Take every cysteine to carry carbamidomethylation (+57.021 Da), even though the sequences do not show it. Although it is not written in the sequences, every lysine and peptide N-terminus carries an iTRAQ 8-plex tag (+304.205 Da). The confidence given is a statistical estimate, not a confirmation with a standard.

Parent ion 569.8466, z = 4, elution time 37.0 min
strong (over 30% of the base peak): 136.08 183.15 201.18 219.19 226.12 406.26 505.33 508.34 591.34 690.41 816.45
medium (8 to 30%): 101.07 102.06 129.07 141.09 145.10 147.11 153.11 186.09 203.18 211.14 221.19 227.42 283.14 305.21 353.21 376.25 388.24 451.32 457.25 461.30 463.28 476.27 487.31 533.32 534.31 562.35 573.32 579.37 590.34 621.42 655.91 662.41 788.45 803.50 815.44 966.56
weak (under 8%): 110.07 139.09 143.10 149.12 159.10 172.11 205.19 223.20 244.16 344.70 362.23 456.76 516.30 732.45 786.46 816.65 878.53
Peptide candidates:
  TVGQLYKEQLGK: 99%
PTMs: only the fixed ones; Chemical formula: C82[13C]21H174N25[15N]3O28; Share of listed intensity explained: 33%
What each peak is:
451.32,y1
508.34,y2
621.42,y3
655.91,y6^2
406.26,b1
505.33,b2
562.35,b3
690.41,b4
803.50,b5
732.45,y4-17
487.31,b2-18
786.46,b5-17
662.41,a4
101.07,imm(Q)
102.06,imm(E)
136.08,imm(Y)
305.21,cleaved tag

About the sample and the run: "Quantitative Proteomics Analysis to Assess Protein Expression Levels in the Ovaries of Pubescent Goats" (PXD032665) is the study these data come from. Source organism: Capra hircus. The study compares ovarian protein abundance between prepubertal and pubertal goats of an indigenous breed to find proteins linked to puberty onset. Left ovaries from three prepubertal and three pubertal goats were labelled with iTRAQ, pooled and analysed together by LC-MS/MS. The digestion used trypsin. Acquisition instrument: Q Exactive HF.